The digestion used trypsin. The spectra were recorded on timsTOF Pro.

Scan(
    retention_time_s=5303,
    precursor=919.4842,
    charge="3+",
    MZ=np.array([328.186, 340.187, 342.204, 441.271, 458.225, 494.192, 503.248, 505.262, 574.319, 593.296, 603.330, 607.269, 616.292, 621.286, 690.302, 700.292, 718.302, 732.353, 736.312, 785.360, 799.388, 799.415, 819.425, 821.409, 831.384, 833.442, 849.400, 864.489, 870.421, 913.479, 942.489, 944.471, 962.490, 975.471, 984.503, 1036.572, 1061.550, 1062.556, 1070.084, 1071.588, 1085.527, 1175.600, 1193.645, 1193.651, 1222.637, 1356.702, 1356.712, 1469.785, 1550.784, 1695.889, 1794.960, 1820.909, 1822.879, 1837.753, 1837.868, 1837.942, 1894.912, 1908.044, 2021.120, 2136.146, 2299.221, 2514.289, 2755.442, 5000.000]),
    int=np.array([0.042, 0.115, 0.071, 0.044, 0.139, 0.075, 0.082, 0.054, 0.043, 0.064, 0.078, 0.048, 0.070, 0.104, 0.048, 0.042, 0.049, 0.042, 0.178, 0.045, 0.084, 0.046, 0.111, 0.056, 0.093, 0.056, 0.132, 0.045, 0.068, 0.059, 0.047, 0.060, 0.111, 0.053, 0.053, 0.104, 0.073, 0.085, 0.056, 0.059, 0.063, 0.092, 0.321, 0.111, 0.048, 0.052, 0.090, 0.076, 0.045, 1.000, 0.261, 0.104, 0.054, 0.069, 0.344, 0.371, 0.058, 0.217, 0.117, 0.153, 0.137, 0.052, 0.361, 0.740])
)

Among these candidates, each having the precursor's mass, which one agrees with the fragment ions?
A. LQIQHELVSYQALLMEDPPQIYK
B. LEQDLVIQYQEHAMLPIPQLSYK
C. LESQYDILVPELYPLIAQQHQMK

The answer is C. Matching the b and y ions to the spectrum gives 0 for A, 2 for B and 18 for C.

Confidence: 99%
Peak annotations: 340.187 -> internal PEL, 342.204 -> internal DIL, 441.271 -> internal DILV, 458.225 -> b4, 494.192 -> internal SQYD, 503.248 -> internal PELY, 505.262 -> internal YDIL, 593.296 -> a5, 621.286 -> b5, 718.302 -> b6-H2O, 736.312 -> b6, 799.388 -> y6, 821.409 -> a7, 831.384 -> b7-H2O, 849.400 -> b7, 870.421 -> y7, 913.479 -> parent-H2O^3, 944.471 -> b8-H2O, 962.490 -> b8, 1061.550 -> b9, 1062.556 -> b9 M+1, 1193.645 -> y10, 1356.712 -> y11, 1469.785 -> y12, 1695.889 -> y14, 1794.960 -> y15, 1908.044 -> y16, 2021.120 -> y17, 2136.146 -> y18, 2299.221 -> y19, 2514.289 -> y21